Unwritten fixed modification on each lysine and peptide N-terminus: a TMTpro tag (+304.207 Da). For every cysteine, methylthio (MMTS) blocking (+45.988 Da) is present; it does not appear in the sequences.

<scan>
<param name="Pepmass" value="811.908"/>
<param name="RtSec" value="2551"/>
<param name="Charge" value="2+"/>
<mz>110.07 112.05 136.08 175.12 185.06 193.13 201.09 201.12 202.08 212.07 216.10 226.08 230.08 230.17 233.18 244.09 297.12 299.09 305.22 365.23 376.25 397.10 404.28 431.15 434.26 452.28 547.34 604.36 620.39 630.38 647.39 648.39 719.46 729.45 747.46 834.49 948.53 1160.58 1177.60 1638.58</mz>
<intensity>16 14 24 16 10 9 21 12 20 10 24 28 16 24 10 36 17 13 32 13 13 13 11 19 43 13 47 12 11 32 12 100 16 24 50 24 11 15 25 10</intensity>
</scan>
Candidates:
1. ELTVSNNDINEA, 99%
Formula: C61[13C]7H112N16[15N]2O27 | Share of listed intensity explained: 70% | Cleavages seen: 7 of 11 | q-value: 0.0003 | From protein: Ribonuclease inhibitor (RNH1, P13489) | Protein positions: 174-185 | Measured neutral mass: 1621.801 Da | Termini: one end was not made by the enzyme
Identified fragments: 201.09 y(2)-H2O+, 201.12 int TV, 202.08 int SN, 216.10 int NE-CO, 226.08 int NE-H2O, 230.08 int ND, 244.09 int NE, 305.22 cleaved tag, 431.15 int SNND, 434.26 b(1)+, 547.34 b(2)+, 620.39 a(3)+, 630.38 b(3)-H2O+, 648.39 b(3)+, 719.46 a(4)+, 729.45 b(4)-H2O+, 747.46 b(4)+, 834.49 b(5)+, 948.53 b(6)+, 1160.58 b(8)-NH3+, 1177.60 b(8)+

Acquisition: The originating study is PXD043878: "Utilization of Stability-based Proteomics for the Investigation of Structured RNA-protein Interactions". Species: Homo sapiens. Experimental condition: strain: LNCaP; material: nuclear lysate. Proteolysis was carried out with trypsin. Peptides were fragmented with HCD and the spectra were recorded on Orbitrap Exploris 480.